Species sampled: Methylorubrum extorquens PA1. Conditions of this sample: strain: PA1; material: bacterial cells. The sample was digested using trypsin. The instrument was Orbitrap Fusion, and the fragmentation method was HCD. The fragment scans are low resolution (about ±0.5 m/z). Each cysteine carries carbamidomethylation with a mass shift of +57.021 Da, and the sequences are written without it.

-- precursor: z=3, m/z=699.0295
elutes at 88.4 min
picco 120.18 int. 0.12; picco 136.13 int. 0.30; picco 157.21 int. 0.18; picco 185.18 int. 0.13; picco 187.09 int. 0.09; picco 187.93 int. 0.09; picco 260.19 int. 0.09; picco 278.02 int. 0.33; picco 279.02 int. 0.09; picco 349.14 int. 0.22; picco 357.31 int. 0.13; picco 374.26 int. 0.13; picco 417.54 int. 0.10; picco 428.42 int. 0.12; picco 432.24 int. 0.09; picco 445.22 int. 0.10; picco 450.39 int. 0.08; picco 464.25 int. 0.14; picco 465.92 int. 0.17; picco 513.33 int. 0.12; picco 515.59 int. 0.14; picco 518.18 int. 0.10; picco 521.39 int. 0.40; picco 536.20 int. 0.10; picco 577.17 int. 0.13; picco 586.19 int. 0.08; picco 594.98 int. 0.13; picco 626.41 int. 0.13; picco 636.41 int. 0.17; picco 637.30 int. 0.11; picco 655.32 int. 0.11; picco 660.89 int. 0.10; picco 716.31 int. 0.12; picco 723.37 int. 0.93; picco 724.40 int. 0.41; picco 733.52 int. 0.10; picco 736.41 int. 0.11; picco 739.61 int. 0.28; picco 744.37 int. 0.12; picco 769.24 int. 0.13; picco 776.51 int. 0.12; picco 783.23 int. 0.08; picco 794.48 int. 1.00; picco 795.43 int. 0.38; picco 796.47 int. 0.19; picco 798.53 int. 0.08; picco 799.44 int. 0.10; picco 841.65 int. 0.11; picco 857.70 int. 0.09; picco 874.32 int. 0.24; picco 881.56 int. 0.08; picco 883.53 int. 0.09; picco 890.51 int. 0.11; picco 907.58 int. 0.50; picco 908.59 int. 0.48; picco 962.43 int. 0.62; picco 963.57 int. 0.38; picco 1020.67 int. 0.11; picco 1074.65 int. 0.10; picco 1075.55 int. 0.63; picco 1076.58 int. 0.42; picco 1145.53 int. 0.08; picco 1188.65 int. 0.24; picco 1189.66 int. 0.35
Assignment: [Carbamyl]-AYATGPDKDLLLASDFNIK (85%)
PTMs: carbamylation on the N-terminus; Elemental formula: C94H147N23O31; Backbone bonds with an ion: 11 of 18; Observed mass: 2094.067 Da
Matched peaks: 374.26 = y3; 521.39 = y4; 636.41 = y5; 723.37 = y6; 794.48 = y7; 907.58 = y8; 1020.67 = y9; 874.32 = y16++; 278.02 = b2; 349.14 = b3; 450.39 = b4; 962.43 = b9; 1075.55 = b10; 1188.65 = b11; 594.98 = b11++; 357.31 = y3-NH3; 890.51 = y8-NH3; 432.24 = b4-H2O; 260.19 = y2 or b2-H2O; 120.18 = immonium F; 136.13 = immonium Y; 724.40 = y6 M+1; 795.43 = y7 M+1; 963.57 = b9 M+1; 1076.58 = b10 M+1